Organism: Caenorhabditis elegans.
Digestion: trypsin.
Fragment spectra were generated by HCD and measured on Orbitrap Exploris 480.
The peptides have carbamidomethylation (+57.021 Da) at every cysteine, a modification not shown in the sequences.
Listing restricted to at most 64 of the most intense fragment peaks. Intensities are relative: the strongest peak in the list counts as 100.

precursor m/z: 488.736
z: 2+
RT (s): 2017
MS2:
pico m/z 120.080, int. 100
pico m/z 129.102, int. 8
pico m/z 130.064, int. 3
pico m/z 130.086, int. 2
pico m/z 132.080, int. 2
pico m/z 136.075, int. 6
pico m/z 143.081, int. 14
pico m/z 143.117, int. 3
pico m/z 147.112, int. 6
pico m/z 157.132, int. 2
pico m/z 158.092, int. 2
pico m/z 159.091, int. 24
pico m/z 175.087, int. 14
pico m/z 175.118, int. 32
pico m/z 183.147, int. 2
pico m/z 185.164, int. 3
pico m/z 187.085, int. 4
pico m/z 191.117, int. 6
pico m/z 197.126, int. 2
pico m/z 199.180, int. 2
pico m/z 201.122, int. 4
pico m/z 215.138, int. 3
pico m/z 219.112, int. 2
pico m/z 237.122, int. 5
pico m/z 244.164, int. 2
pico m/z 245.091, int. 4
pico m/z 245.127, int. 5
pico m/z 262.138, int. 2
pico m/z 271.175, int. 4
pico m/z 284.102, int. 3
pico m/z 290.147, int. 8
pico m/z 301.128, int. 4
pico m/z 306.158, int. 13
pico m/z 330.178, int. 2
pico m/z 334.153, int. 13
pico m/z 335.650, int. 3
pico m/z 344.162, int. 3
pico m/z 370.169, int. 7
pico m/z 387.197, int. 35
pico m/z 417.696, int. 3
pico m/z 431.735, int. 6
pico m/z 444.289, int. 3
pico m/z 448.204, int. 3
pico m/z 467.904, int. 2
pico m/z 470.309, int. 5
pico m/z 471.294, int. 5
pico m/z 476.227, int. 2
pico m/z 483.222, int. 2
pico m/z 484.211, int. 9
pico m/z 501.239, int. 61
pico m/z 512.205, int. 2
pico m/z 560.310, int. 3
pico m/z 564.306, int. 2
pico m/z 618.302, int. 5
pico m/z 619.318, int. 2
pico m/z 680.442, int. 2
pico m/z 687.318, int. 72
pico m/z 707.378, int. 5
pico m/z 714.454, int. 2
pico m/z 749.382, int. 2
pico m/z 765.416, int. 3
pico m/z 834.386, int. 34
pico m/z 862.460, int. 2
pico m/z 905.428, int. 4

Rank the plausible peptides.
- AAFWNPDR, probability 0.99

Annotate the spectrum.
imm. F: 120.080
b2: 143.081
y1-NH3: 158.092
imm. W: 159.091
y1: 175.118
int. AF-CO: 191.117
int. AF: 219.112
b3: 290.147
int. WN: 301.128
int. FW-CO: 306.158
int. FW: 334.153
y5-NH3^2: 335.650
y5^2: 344.162
y3-NH3: 370.169
y3: 387.197
y6^2: 417.696
b4: 476.227
y4-NH3: 484.211
y4: 501.239
b6: 687.318
y6: 834.386
y7: 905.428

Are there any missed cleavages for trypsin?
It has none.

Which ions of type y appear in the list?
y1, y3, y4, y5, y6 and y7.

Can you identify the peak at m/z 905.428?
What appears at m/z 905.428 is y7, namely the last 7 residues (AFWNPDR), charge 1+.

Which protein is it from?
UV excision repair protein RAD23 (rad-23, Q23451), residues 152 to 159.